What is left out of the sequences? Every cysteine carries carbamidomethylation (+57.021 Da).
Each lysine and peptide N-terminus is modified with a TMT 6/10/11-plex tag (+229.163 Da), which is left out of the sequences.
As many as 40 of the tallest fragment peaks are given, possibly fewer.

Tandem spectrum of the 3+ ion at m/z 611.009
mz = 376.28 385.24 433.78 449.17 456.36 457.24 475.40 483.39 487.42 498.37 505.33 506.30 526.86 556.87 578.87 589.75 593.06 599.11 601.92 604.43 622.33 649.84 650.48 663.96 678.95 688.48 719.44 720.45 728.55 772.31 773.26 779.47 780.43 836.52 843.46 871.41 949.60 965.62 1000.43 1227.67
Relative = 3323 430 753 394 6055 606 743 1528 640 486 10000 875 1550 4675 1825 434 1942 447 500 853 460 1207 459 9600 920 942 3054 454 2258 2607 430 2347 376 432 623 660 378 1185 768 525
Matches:
* LLPPEWM(+15.99)DVEK | 0.99
PTMs: oxidation on M7 | Elemental formula: C79[13C]8H137N15[15N]2O23S | Explained intensity: 77% | Backbone bonds with an ion: 8 of 10 | Species: Homo sapiens | Observed mass: 1830.005 Da | Residues whose order the peaks leave open: L1-L2
Assigned peaks:
- y1, 376.28
- y5^2, 433.78
- b2, 456.36
- b2 isotope, 457.24
- b6^2, 483.39
- y2-H2O, 487.42
- y2, 505.33
- y2 isotope, 506.30
- y6^2, 526.86
- b7^2, 556.87
- y3, 604.43
- b4, 650.48
- b9^2, 663.96
- y9^2, 688.48
- y4, 719.44
- y4 isotope, 720.45
- b10^2, 728.55
- b5, 779.47
- b5 isotope, 780.43
- b6, 965.62
- b8, 1227.67

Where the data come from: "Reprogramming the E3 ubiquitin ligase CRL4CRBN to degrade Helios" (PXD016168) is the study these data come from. Sample: Homo sapiens. The sample: run type: fraction series; strain: Jurkat; material: cells; health: T-cell acute lymphoblastic leukemia cell line; time: 4 hours; tmt channels: vehicle (DMSO) x3, ALV1 1 µM, ALV2 1 µM; fraction: 7. The sample was digested using trypsin. Spectra were acquired by CID fragmentation; the instrument was Orbitrap Fusion Lumos. The fragment scans are low resolution (about ±0.5 m/z).